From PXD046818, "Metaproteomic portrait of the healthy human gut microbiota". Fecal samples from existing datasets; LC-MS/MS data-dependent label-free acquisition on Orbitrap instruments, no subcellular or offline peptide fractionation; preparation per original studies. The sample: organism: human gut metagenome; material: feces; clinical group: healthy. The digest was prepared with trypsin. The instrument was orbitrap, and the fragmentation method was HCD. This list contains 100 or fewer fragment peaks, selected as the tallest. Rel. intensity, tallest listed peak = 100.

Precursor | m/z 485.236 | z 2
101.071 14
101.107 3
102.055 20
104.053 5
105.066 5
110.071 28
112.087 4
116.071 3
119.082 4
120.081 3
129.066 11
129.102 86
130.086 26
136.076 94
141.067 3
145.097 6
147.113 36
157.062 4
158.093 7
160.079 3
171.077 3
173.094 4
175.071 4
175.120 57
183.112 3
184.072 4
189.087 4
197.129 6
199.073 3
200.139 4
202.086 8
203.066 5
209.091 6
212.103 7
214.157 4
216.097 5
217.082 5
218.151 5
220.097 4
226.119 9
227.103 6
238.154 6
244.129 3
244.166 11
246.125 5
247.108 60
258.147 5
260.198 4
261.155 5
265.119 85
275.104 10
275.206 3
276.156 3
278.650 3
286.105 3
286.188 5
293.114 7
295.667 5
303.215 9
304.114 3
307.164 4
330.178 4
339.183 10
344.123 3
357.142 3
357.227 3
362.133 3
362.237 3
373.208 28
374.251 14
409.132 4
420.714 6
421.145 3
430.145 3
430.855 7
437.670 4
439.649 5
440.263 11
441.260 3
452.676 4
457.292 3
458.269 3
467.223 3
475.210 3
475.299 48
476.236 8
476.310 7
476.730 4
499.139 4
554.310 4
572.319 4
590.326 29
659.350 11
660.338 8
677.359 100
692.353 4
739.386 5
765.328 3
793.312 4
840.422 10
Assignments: y1+ +R at 175.120 | y2+ +K at 303.215 | y3+ +A at 374.251 | y4+ +T at 475.299 | y4++ at 238.154 | y5+ +D at 590.326 | y5++ at 295.667 | y6+ +S at 677.359 | y6++ at 339.183 | y7+ +Y at 840.422 | y7++ at 420.714 | b2+ +EY at 293.114 | y1-NH3+ at 158.093 | y2-NH3+ at 286.188 | y3-NH3+ at 357.227 | y4-H2O+ at 457.292 | y4-NH3+ at 458.269 | y5-H2O+ at 572.319 | y6-H2O+ at 659.350 | y6-NH3+ at 660.338 | y6-H2O++ at 330.178 | b2-H2O+ at 275.104 | b3-H2O+ at 362.133 | a1+ at 102.055 | a2+ at 265.119 | precursor-H2O++ at 476.236 | internal TA-CO at 145.097 | internal TA at 173.094 | internal SD-CO at 175.071 | internal DT-CO at 189.087 | internal DT-H2O at 199.073 | internal AK at 200.139 | internal SD at 203.066 | internal DT at 217.082 | internal SDT-H2O at 286.105 | internal SDT at 304.114 | imm K at 101.107 | imm R-NH3 at 112.087 | imm Y at 136.076
Plausible peptides:
  EYSDTAKR, 0.99
Matched intensity: 54%
Order taken from the database: none